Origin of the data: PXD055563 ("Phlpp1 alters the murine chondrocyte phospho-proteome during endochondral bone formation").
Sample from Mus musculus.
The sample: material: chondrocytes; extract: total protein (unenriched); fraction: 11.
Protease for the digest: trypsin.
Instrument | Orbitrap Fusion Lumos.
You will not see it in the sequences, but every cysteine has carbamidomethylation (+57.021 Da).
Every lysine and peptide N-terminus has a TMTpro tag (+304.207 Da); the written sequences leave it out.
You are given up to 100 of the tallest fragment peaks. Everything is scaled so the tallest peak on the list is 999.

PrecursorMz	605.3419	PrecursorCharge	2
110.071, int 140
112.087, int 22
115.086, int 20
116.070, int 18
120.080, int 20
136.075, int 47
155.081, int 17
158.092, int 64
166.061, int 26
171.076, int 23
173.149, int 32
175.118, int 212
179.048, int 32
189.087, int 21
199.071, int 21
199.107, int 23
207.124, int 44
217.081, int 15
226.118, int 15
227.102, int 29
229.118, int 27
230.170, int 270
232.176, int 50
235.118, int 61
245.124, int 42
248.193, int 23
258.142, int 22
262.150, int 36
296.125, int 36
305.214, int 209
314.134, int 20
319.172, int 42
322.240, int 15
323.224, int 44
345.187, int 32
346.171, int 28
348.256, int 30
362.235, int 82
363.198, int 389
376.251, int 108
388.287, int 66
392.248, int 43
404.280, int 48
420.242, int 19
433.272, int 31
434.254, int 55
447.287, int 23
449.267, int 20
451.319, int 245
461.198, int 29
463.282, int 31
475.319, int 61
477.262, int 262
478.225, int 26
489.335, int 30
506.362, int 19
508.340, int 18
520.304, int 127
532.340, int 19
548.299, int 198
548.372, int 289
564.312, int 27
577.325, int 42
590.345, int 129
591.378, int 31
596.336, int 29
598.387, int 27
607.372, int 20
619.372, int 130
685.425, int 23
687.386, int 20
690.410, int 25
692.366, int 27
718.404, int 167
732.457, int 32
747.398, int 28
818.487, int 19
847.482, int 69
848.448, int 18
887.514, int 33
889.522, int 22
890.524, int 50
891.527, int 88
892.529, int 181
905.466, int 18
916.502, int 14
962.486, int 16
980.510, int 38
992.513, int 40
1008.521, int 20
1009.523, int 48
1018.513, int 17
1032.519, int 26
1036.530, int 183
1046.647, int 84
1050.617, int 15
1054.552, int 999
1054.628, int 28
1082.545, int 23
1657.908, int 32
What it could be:
1. GTGVLDTSR (confidence 0.99)
Modified residues: only the fixed ones
Chemical formula: C44[13C]7H89N13[15N]2O18
Theoretical neutral mass: 1208.6686 Da
Protein match: Triple functional domain protein (Trio, Q0KL02)
Position in protein: 3062-3070
Organism: Mus musculus
Explained peaks:
112.087,imm. R-NH3
158.092,y1-NH3+
175.118,y1+
245.124,y2-NH3+
262.150,y2+
305.214,intact tag
345.187,y3-H2O+
346.171,y3-NH3+
362.235,b1+
363.198,y3+
461.198,y4-NH3+
463.282,b2+
478.225,y4+
520.304,b3+
591.378,a4+
596.336,precursor-H2O++
619.372,b4+
732.457,b5+
747.398,y7+
847.482,b6+
848.448,y8+